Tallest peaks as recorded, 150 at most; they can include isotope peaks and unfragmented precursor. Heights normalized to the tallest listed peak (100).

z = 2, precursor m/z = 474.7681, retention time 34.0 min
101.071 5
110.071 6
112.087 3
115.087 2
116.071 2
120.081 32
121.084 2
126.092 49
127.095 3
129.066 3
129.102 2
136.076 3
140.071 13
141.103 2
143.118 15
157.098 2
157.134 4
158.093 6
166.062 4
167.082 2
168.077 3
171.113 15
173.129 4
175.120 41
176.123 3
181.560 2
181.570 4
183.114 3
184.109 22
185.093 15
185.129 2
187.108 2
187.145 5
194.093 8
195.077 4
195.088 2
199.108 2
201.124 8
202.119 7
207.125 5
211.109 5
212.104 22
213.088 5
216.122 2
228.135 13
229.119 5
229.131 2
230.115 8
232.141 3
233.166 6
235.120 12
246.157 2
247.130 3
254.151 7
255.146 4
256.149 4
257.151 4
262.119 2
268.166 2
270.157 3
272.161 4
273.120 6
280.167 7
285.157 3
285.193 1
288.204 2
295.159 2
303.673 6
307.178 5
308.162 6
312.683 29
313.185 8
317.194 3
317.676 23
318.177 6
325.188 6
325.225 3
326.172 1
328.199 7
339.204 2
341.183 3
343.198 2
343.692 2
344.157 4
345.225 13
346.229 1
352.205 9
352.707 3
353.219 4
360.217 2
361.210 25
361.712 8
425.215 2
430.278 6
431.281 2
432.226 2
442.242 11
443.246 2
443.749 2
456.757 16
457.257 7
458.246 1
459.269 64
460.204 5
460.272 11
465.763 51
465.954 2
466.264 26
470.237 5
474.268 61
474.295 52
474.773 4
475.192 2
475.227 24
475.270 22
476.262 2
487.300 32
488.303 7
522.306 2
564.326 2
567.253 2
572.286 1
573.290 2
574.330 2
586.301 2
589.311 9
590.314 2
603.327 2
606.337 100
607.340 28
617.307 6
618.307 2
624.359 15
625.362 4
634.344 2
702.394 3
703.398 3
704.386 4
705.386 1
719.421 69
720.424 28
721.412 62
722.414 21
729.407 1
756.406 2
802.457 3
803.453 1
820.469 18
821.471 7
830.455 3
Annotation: 175.120 y1+ +R, 345.225 y2+ +K(ac), 459.269 y3+ +N, 606.337 y4+ +F, 303.673 y4++, 719.421 y5+ +L, 360.217 y5++, 820.469 y6+ +T, 230.115 b2+ +QT, 343.198 b3+ +L, 158.093 y1-NH3+, 328.199 y2-NH3+, 442.242 y3-NH3+, 589.311 y4-NH3+, 295.159 y4-NH3++, 702.394 y5-NH3+, 802.457 y6-H2O+, 212.104 b2-H2O+, 213.088 b2-NH3+, 325.188 b3-H2O+, 326.172 b3-NH3+, 586.301 b5-H2O+, 756.406 b6-H2O+, 101.071 a1+, 202.119 a2+, 465.763 precursor-H2O++, 262.119 int(FN), 285.157 int(NK(ac)), 432.226 int(FNK(ac)), 112.087 R-NH3 immonium, 120.081 F immonium, 126.092 K(ac)-NH3 immonium, 143.118 K(ac) immonium, 121.084 F immonium M+1, 127.095 K(ac)-NH3 immonium M+1, 176.123 y1+ M+1, 346.229 y2+ M+1, 443.246 y3-NH3+ M+1, 460.272 y3+ M+1, 466.264 precursor-H2O++ M+1, 590.314 y4-NH3+ M+1, 607.340 y4+ M+1, 720.424 y5+ M+1, 821.471 y6+ M+1
Best hit: QTLFNK(ac)R
Certainty: 0.99
Mods: acetylation on K6; Formula: C42H69N13O12; Calculated mass: 947.5189 Da; Mass error: +2.9 ppm; Share of listed intensity explained: 47%; Backbone bonds with an ion: 6 of 6; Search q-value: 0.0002; Order taken from the database: none

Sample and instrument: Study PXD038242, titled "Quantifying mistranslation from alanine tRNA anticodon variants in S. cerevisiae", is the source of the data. The sample was taken from Saccharomyces cerevisiae. The sample: material: cells; medium: medium lacking leucine and uracil. The digestion used trypsin. Spectra were recorded on Orbitrap Eclipse using HCD fragmentation.